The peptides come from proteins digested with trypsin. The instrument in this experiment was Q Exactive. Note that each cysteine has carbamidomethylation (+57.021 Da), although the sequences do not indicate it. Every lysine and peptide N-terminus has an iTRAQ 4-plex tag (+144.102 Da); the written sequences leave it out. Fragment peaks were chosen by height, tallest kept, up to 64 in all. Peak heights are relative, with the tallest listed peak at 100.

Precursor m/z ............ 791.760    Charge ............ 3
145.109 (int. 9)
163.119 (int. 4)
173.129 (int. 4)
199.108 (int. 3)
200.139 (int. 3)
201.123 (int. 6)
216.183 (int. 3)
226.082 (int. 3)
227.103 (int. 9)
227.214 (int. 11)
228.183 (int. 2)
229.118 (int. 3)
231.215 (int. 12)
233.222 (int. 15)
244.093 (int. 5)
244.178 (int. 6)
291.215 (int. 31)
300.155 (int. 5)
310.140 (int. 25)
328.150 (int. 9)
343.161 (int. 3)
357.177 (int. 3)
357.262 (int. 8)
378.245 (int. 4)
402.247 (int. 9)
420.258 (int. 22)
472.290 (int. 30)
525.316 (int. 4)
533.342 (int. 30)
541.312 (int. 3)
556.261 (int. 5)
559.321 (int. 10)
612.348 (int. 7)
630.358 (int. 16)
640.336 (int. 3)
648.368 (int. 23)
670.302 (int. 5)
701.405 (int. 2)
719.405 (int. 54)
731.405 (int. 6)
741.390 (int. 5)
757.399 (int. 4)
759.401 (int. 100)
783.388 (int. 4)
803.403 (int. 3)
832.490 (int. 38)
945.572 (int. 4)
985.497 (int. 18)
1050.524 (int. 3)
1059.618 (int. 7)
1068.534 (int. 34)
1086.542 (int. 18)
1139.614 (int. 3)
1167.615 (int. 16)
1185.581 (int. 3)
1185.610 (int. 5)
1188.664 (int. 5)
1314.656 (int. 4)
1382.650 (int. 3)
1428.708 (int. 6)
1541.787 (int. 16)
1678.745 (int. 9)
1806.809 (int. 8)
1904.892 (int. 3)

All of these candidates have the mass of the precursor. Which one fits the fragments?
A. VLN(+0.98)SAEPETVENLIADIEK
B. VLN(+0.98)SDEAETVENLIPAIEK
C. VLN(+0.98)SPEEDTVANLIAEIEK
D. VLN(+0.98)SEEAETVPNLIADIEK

Best fit: A

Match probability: 0.99
Fragment annotation:
y1	291.215
y2	420.258
y3	533.342
y4	648.368
y5	719.405
y6	832.490
y7	945.572
y8	1059.618
y9	1188.664
b1	244.178
b2	357.262
b3	472.290
b4	559.321
b5	630.358
b6	759.401
b8	985.497
b9	1086.542
b10	1185.610
b11	1314.656
b12	1428.708
b13	1541.787
y2-H2O	402.247
b4-H2O	541.312
b5-H2O	612.348
b6-H2O	741.390
b9-H2O	1068.534
a1	216.183
a6	731.405
internal TV-CO	173.129
internal EP-CO	199.108
internal TV	201.123
internal EN-H2O	226.082
internal EP	227.103
internal LN(+0.98)	229.118
internal EN	244.093
internal IAD	300.155
internal PET-H2O	310.140
internal PET	328.150
internal VEN	343.161
internal ENL	357.177
internal PETVE	556.261
internal PETVEN	670.302
intact tag	145.109